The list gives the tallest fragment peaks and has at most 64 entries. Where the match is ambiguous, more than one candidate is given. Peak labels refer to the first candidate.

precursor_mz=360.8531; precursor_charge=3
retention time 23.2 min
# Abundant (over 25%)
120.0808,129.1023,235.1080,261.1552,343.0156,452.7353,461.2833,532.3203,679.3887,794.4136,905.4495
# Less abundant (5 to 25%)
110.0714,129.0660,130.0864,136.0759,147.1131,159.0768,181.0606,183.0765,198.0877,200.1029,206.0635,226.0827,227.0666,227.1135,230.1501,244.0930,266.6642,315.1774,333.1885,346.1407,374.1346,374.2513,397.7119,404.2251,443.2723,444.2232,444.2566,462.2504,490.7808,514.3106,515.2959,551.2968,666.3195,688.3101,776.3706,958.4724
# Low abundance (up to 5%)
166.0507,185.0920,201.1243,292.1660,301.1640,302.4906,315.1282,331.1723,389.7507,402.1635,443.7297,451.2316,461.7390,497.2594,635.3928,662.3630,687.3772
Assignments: y1+ +K (147.1131); y3+ +RA (374.2513); y4+ +S (461.2833); y5+ +A (532.3203); y5++ (266.6642); y6+ +F (679.3887); y7+ +D (794.4136); y7++ (397.7119); y8++ +Q (461.7390); y9++ +A (497.2594); b2+ +SA (159.0768); b4+ +QD (402.1635); y1-H2O+ (129.1023); y1-NH3+ (130.0864); y2-NH3+ (201.1243); y4-H2O+ (443.2723); y4-NH3+ (444.2566); y5-H2O+ (514.3106); y5-NH3+ (515.2959); y6-NH3+ (662.3630); y8-NH3+ (905.4495); y8-H2O++ (452.7353); int. AQ (200.1029); int. QD (244.0930); int. AQD (315.1282); int. ASR (315.1774); Imm-F (120.0808)
Assignment: SAQDFASRAK
Match confidence: almost certain
Molecular formula: C45H73N15O16; Precursor mass error: +1.4 ppm; Matched intensity: 64%; Cleavages seen: 8 of 9; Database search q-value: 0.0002; Taxon: Homo sapiens; Precursor neutral mass: 1079.537 Da; Order not fixed by the main ion series: R8-A9

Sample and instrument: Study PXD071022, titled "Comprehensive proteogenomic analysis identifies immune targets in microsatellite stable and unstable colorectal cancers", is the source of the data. Species sampled: Homo sapiens. Experimental condition: material: primary tumor tissue (colon); clinical group: gastrointestinal stromal tumor; extract: HLA class I peptides (W6/32 immunoprecipitation). Protease: none. Acquisition instrument: Orbitrap Ascend.